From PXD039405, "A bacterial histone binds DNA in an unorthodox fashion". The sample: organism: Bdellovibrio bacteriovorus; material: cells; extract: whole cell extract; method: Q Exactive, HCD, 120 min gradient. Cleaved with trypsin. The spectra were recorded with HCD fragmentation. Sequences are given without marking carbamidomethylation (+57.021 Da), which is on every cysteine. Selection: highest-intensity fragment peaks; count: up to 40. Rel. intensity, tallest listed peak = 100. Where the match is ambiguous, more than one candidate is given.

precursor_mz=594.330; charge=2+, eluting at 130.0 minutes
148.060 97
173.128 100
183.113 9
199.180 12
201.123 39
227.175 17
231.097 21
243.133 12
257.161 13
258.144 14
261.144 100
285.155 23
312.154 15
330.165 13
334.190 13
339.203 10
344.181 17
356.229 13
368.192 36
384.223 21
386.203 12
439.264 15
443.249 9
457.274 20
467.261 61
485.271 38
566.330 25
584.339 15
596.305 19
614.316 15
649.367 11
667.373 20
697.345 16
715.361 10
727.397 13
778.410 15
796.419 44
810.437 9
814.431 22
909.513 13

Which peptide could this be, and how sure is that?
TVGAGVVTEILE [99%]

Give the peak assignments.
148.060 y1, 173.128 a2, 183.113 b2-H2O, 199.180 internal IL-CO, 201.123 b2, 227.175 internal IL, 231.097 internal TE, 243.133 y2-H2O, 258.144 b3, 261.144 y2, 285.155 internal VGAG, 312.154 internal VTE-H2O, 330.165 internal VTE, 344.181 internal TEI, 368.192 b5-H2O, 386.203 b5, 443.249 internal VTEI, 457.274 a6, 467.261 b6-H2O, 485.271 b6, 566.330 b7-H2O, 584.339 b7, 667.373 b8-H2O, 796.419 b9-H2O, 814.431 b9

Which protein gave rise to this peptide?
Elongation factor Tu (tuf, Q6MJ00, Bdellovibrio bacteriovorus), residues 385 to 396.